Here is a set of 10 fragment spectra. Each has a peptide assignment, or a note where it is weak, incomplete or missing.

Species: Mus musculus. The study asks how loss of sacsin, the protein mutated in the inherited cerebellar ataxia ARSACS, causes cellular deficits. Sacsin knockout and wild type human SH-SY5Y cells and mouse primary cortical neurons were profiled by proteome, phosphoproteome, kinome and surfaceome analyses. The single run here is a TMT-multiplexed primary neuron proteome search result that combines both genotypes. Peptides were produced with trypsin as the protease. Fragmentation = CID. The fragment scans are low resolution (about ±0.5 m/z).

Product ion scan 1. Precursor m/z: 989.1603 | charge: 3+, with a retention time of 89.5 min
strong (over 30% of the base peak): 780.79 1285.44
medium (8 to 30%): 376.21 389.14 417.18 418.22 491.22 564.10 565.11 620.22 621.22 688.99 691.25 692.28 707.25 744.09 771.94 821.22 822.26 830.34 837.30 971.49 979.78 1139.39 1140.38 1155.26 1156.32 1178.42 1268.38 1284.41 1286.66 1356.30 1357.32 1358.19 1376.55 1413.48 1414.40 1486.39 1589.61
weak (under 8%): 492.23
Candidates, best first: {"[TMT6plex]-SFLGSPAAMSPADQPPSTQPLAEGSHR": "toss-up"}
Fragment matches:
* 1376.55 = y13
* 688.99 = y13++
* 1178.42 = b10
* 1589.61 = b14
* 1284.41 = b24++
* 744.09 = y14-H2O++

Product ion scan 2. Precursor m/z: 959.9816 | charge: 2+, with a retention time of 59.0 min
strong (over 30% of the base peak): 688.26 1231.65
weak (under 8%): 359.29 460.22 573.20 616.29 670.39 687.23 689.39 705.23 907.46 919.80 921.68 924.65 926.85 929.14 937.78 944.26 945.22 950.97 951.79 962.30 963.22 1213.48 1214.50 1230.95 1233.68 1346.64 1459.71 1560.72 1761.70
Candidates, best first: {"[TMT6plex]-ETLDPGDQETNTTIR": "very likely"}
Chemical formula: C76[13C]4H132N21[15N]O32
Error: +0.2 ppm
Matched intensity: 86%
Protein: Pre-mRNA-processing factor 39 (Prpf39, E9QJV4)
Fragment matches:
* 705.23 = y6
* 962.30 = y8
* 1231.65 = y11
* 1346.64 = y12
* 460.22 = b2
* 573.20 = b3
* 688.26 = b4
* 670.39 = b4-H2O
* 950.97 = precursor-H2O++
* 689.39 = b4 M+1
* 963.22 = y8 M+1

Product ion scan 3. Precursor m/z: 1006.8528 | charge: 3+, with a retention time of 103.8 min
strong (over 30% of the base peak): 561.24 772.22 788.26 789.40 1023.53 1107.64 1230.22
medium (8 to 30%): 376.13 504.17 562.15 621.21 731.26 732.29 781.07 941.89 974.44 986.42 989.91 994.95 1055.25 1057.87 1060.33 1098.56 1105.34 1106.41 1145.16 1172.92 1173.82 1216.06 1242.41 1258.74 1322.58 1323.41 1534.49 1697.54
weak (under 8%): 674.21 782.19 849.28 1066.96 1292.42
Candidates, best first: {"[TMT6plex]-DYIC[Carbamidomethyl]PNIWLEYGQYSVGGIGQK[TMT6plex]": "near certain"}
Chemical formula: C133[13C]8H210N30[15N]2O39S
Error: +0.1 ppm
Matched intensity: 42%
Protein: Spliceosome associated factor 3, U4/U6 recycling protein (Sart3, Q9JLI8)
Fragment matches:
* 376.13 = y1
* 504.17 = y2
* 561.24 = y3
* 674.21 = y4
* 731.26 = y5
* 788.26 = y6
* 974.44 = y8
* 1322.58 = y11
* 621.21 = b3
* 1105.34 = b7
* 849.28 = b11++
* 941.89 = b13++
* 1066.96 = b15++
* 1172.92 = b18++
* 1057.87 = b15-H2O++ or b15-NH3++
* 562.15 = y3 M+1
* 732.29 = y5 M+1
* 789.40 = y6 M+1
* 1323.41 = y11 M+1

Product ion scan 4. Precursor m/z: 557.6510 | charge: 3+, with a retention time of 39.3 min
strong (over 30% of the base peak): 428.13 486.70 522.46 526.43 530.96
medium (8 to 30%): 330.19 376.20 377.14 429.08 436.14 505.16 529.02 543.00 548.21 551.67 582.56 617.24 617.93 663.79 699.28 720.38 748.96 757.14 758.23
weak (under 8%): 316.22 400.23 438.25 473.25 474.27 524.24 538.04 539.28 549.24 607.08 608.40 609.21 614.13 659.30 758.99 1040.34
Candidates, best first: {"[TMT6plex]-GTSRPEDLQLIGR": "near certain"}
Chemical formula: C68[13C]4H124N21[15N]O23
Error: -0.2 ppm
Matched intensity: 19%
Protein: Protein FAM184B (Fam184b, Q0KK56)
Fragment matches:
* 699.28 = y6
* 316.22 = b4++
* 486.70 = b7++
* 663.79 = b10++
* 720.38 = b11++
* 748.96 = b12++
* 551.67 = precursor-H2O+++

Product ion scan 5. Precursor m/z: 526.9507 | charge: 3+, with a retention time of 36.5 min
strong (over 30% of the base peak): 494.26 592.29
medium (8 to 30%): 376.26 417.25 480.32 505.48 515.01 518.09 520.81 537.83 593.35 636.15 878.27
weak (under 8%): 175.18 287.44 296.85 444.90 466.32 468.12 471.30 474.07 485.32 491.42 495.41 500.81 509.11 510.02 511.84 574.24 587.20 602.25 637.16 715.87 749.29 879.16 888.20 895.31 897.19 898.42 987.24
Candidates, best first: {"[TMT6plex]-EATGQDGVSEK[TMT6plex]": "very likely"}
Chemical formula: C60[13C]8H113N15[15N]2O25
Error: +0.0 ppm
Matched intensity: 56%
Protein: N-chimaerin (Chn1, Q91V57)
Fragment matches:
* 376.26 = y1
* 505.48 = y2
* 592.29 = y3
* 296.85 = y3++
* 444.90 = b7++
* 494.26 = b8++
* 537.83 = b9++
* 574.24 = y3-H2O
* 485.32 = b8-H2O++
* 593.35 = y3 M+1

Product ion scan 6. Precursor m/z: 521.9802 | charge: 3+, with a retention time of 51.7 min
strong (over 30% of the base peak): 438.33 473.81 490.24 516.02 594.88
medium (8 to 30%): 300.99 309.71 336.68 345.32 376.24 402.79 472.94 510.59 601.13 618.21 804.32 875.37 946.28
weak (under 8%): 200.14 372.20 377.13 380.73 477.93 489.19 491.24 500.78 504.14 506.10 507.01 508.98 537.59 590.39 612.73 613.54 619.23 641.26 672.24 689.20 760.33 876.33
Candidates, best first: {"[TMT6plex]-LANIYAAQNK[TMT6plex]": "near certain"}
Chemical formula: C65[13C]8H120N16[15N]2O19
Error: +0.1 ppm
Matched intensity: 83%
Protein: Tetratricopeptide repeat protein 19, mitochondrial (Ttc19, Q8CC21)
Fragment matches:
* 376.24 = y1
* 490.24 = y2
* 618.21 = y3
* 309.71 = y3++
* 689.20 = y4
* 345.32 = y4++
* 760.33 = y5
* 380.73 = y5++
* 641.26 = b4
* 804.32 = b5
* 402.79 = b5++
* 875.37 = b6
* 438.33 = b6++
* 946.28 = b7
* 473.81 = b7++
* 537.59 = b8++
* 594.88 = b9++
* 601.13 = y3-NH3
* 672.24 = y4-NH3
* 516.02 = precursor-H2O+++
* 377.13 = y1 M+1
* 491.24 = y2 M+1
* 619.23 = y3 M+1
* 876.33 = b6 M+1

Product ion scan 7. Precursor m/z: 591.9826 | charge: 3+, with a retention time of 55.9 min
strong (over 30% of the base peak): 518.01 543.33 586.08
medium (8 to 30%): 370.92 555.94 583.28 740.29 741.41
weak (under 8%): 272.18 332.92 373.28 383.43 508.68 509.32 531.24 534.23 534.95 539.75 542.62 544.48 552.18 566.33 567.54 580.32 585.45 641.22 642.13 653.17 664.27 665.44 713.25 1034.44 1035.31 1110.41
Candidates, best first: {"[TMT6plex]-GEGPAVPGDTPPPTPR": "very likely"}
Chemical formula: C75[13C]4H125N20[15N]O25
Error: -0.0 ppm
Matched intensity: 52%
Protein: Liprin-alpha-3 (Ppfia3, P60469)
Fragment matches:
* 373.28 = y3
* 664.27 = y6
* 1034.44 = y10
* 518.01 = y10++
* 567.54 = y11++
* 641.22 = b5
* 740.29 = b6
* 370.92 = b6++
* 1110.41 = b10
* 555.94 = b10++
* 508.68 = y10-H2O++
* 586.08 = precursor-H2O+++
* 642.13 = b5 M+1
* 665.44 = y6 M+1
* 741.41 = b6 M+1
* 1035.31 = y10 M+1

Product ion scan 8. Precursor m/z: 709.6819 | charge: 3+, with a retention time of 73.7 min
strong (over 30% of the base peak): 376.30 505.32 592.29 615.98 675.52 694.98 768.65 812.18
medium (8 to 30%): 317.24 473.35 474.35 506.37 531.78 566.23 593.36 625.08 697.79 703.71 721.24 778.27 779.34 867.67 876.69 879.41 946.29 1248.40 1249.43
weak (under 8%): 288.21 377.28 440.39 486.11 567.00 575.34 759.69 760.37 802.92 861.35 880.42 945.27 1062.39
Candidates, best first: {"[TMT6plex]-SPPC[Carbamidomethyl]EDFSVTGESEK[TMT6plex]": "near certain"}
Chemical formula: C85[13C]8H145N19[15N]2O33S
Error: -0.2 ppm
Matched intensity: 85%
Protein: Microtubule-associated protein 1A (Map1a, Q9QYR6)
Fragment matches:
* 376.30 = y1
* 505.32 = y2
* 592.29 = y3
* 721.24 = y4
* 778.27 = y5
* 879.41 = y6
* 440.39 = y6++
* 317.24 = b1
* 1062.39 = b7
* 531.78 = b7++
* 1248.40 = b9
* 625.08 = b9++
* 675.52 = b10++
* 768.65 = b12++
* 812.18 = b13++
* 876.69 = b14++
* 760.37 = y5-H2O
* 861.35 = y6-H2O
* 566.23 = b8-H2O++
* 615.98 = b9-H2O++
* 694.98 = b11-H2O++
* 802.92 = b13-H2O++
* 867.67 = b14-H2O++
* 377.28 = y1 M+1
* 506.37 = y2 M+1
* 593.36 = y3 M+1
* 779.34 = y5 M+1
* 880.42 = y6 M+1

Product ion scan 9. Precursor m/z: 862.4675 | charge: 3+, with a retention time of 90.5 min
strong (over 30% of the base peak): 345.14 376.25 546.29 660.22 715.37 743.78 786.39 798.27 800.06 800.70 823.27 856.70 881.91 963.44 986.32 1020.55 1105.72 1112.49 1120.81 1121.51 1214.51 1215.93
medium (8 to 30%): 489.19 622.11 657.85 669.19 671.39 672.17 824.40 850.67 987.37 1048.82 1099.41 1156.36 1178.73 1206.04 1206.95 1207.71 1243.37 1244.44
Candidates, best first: {"[TMT6plex]-DQGRPFQGQVSGLYYNGLK[TMT6plex]": "near certain"}
Chemical formula: C111[13C]8H183N29[15N]2O33
Error: +0.1 ppm
Matched intensity: 65%
Fragment matches:
* 376.25 = y1
* 489.19 = y2
* 546.29 = y3
* 660.22 = y4
* 823.27 = y5
* 986.32 = y6
* 1099.41 = y7
* 1156.36 = y8
* 1120.81 = y18++
* 345.14 = b1
* 715.37 = b11++
* 743.78 = b12++
* 800.70 = b13++
* 881.91 = b14++
* 963.44 = b15++
* 1020.55 = b16++
* 1048.82 = b17++
* 1105.72 = b18++
* 669.19 = b4-NH3
* 622.11 = b9++ or y9++
* 672.17 = y10++ or b10++
* 1243.37 = b9 or y9
* 856.70 = precursor-H2O+++
* 824.40 = y5 M+1
* 987.37 = y6 M+1

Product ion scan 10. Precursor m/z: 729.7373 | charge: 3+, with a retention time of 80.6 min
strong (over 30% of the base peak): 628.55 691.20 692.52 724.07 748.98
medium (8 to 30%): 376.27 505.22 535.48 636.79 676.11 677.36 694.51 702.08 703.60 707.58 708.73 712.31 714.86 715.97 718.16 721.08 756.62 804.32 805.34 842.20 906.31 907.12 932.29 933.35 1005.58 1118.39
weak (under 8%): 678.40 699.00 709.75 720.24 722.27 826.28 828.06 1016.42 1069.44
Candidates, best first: {"[TMT6plex]-FAIDSNQLHQLWEK[TMT6plex]": "near certain"}
Chemical formula: C95[13C]8H157N23[15N]2O27
Error: +0.5 ppm
Matched intensity: 62%
Protein: Phosphatidylinositol 4,5-bisphosphate 5-phosphatase A (Inpp5j, P59644)
Fragment matches:
* 376.27 = y1
* 505.22 = y2
* 691.20 = y3
* 804.32 = y4
* 932.29 = y5
* 1069.44 = y6
* 535.48 = y6++
* 756.62 = y10++
* 676.11 = b4
* 1118.39 = b8
* 628.55 = b9++
* 692.52 = b10++
* 748.98 = b11++
* 842.20 = b12++
* 906.31 = b13++ or y13++
* 805.34 = y4 M+1
* 933.35 = y5 M+1